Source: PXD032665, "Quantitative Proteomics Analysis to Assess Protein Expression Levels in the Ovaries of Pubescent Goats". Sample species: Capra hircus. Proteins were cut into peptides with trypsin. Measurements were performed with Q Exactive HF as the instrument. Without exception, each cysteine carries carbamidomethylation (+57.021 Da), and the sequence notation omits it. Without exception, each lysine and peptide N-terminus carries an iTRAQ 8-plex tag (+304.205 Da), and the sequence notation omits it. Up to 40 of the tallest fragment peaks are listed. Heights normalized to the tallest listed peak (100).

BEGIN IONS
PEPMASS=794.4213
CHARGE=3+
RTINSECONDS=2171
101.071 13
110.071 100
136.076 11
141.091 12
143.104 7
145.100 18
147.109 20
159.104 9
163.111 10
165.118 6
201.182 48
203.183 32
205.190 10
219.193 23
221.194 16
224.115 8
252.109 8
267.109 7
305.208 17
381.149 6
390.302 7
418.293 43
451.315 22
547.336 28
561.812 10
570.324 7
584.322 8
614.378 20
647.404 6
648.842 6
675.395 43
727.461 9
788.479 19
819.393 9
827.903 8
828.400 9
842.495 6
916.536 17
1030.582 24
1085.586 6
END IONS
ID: IEQLQNHENEDIYK (99%)
Modified residues: only the fixed ones; Monoisotopic mass: 2380.2484 Da; Share of listed intensity explained: 64%; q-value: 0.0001; Observed mass: 2380.242 Da; Residues whose order the peaks leave open: N9-E10
Peak identities:
imm Q	101.07
imm H	110.07
imm Y	136.08
int NH-28	224.12
int NH	252.11
int HE	267.11
int NHE	381.15
a1	390.30
b1	418.29
y1	451.32
b2	547.34
b7^2	584.32
y2	614.38
a3	647.40
b8^2	648.84
b3	675.40
y3	727.46
b4	788.48
b11-17^2	819.39
b11^2	827.90
b11^2 M+1	828.40
y4	842.50
b5	916.54
b6	1030.58